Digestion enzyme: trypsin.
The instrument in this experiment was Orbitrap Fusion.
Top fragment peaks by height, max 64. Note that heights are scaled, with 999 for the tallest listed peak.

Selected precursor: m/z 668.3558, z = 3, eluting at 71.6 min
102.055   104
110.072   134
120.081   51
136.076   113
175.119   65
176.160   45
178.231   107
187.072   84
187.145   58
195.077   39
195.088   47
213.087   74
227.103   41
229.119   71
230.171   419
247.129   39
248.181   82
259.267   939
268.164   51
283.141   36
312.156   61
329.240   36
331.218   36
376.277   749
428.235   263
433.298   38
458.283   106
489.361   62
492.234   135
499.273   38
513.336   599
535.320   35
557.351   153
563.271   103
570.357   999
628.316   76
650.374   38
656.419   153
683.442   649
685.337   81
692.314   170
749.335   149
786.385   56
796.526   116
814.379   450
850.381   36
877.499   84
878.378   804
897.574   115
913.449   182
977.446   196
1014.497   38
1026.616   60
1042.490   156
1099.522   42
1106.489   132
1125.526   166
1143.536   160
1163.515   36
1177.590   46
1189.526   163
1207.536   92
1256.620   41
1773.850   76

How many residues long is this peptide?
14 residues long.

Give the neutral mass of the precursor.
With 1.00728 as the proton mass, (m/z − 1.00728) × 3 = 2002.046 Da.

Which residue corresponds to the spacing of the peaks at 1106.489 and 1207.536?
Peak-to-peak difference 101.047; matches threonine (T), residue mass 101.048.

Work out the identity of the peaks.
ion	m/z
y1 +K[+229.1629]	376.28
y2 +H	513.34
y3 +G	570.36
y4 +L	683.44
y5 +I	796.53
y6 +T	897.57
y7 +E	1026.62
b2 +[+229.1629]-M[+15.9949]N[+0.9840]	492.23
b3 +A	563.27
b4 +E	692.31
b5 +G	749.34
b6 +E	878.38
b7 +V	977.45
b8 +E	1106.49
b9 +T	1207.54
b2-CH4SO	428.24
b3-CH4SO	499.27
b4-CH4SO	628.32
b5-CH4SO	685.34
b6-CH4SO	814.38
b7-CH4SO	913.45
b8-CH4SO	1042.49
b9-CH4SO	1143.54
b9-H2O	1189.53
b10-CH4SO	1256.62
a6	850.38
internal N[+0.9840]A	187.07
internal GH	195.09
internal EV	229.12
Imm-E	102.06
Imm-H	110.07
tag ion	230.17

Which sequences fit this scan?
[+229.1629]-M[+15.9949]N[+0.9840]AEGEVETILGHK[+229.1629] (99%)

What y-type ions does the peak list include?
y1, y2, y3, y4, y5, y6 and y7.

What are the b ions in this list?
b2, b3, b4, b5, b6, b7, b8 and b9.